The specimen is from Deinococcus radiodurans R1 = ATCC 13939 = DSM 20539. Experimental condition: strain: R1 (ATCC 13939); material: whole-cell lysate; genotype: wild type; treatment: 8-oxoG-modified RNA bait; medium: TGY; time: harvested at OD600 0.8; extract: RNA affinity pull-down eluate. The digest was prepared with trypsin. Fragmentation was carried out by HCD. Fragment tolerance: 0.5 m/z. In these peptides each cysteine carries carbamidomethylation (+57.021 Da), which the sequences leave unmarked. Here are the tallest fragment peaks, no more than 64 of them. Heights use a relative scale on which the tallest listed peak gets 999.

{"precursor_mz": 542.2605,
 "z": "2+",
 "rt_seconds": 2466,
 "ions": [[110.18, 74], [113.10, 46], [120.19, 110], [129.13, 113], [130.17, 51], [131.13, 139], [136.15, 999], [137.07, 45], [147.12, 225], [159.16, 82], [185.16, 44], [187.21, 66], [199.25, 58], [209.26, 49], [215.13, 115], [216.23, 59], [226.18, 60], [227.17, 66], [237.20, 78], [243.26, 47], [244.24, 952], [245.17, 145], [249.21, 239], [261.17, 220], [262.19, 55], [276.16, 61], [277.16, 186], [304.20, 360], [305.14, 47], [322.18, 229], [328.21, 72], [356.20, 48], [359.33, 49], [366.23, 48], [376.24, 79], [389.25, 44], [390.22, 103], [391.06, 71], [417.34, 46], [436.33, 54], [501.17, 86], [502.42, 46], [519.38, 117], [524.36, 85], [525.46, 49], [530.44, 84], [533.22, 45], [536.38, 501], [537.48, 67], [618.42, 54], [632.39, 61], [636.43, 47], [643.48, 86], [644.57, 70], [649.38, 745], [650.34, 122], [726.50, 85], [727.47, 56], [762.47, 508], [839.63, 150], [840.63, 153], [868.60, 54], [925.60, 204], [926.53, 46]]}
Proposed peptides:
#1 GTYLICDNK - almost certain
Modifications: only the fixed ones; Monoisotopic mass: 1082.5066 Da; Mass error: -0.2 ppm; Cleavages seen: 7 of 8; Protein's organism: Deinococcus radiodurans; Neutral mass: 1082.506 Da; Residues whose order the peaks leave open: G1-T2
Assigned peaks:
y1-H2O 129.13
a2 131.13
Y immonium 136.15
y1 147.12
b2 159.16
y2-H2O 243.26
y2-NH3 244.24
y2 261.17
b3-H2O 304.20
b3 322.18
y3 376.24
b4-H2O 417.34
b5-H2O 530.44
y4 536.38
y4 isotope 537.48
y5-NH3 632.39
y5 649.38
y5 isotope 650.34
y6 762.47
y7 925.60
y7 isotope 926.53